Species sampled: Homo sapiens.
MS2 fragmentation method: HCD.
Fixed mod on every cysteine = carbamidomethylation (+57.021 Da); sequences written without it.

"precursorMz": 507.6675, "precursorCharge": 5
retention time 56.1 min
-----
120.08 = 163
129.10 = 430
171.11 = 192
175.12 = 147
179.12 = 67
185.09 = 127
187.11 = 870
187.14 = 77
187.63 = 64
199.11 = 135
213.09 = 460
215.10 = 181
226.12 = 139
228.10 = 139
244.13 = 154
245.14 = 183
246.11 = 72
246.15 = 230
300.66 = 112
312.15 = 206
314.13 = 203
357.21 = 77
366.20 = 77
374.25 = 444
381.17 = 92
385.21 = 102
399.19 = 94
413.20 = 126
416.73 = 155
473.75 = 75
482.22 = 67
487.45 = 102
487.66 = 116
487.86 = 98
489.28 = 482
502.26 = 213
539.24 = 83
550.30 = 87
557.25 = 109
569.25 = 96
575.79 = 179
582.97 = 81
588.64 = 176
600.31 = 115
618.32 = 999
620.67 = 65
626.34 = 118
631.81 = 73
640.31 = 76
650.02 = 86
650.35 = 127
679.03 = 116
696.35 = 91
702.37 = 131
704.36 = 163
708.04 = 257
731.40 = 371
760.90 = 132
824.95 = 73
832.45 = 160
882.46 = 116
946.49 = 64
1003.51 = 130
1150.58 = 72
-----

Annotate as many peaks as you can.
y1 +R 175.12
y2 +A 246.15
y3 +K 374.25
y3^2+ 187.63
y4 +D 489.28
y4^2+ 245.14
y5 +E 618.32
y6 +L 731.40
y6^2+ 366.20
y7 +T 832.45
y7^2+ 416.73
y8 +N 946.49
y8^2+ 473.75
y9 +G 1003.51
y9^2+ 502.26
y10 +F 1150.58
y10^2+ 575.79
y11^2+ +E 640.31
y12^2+ +K 704.36
y13^2+ +L 760.90
y14^2+ +K 824.95
y14^3+ 550.30
y15^2+ +D 882.46
y15^3+ 588.64
y16^3+ +L 626.34
y17^3+ +A 650.02
y18^3+ +S 679.03
y19^3+ +S 708.04
y22^5+ +PDV 487.45
b2 +TP 199.11
b3 +D 314.13
b4 +V 413.20
y3-NH3^2+ 179.12
y5-H2O 600.31
y5-H2O^2+ 300.66
b5-H2O 482.22
b6-H2O 569.25
a2 171.11
a4 385.21
int PD-CO 185.09
int VS 187.11
int PD 213.09
int DV 215.10
int SSA-H2O 228.10
int DK 244.13
int SSA 246.11
int PDV 312.15
int LDK 357.21
int PDVS 399.19
int PDVSSA 557.25
imm. F 120.08
y22^5+ 13C 487.66
y22^5+ 13C2 487.86
y17^3+ 13C 650.35

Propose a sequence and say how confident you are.
- TPDVSSALDKLKEFGNTLEDKAR | confident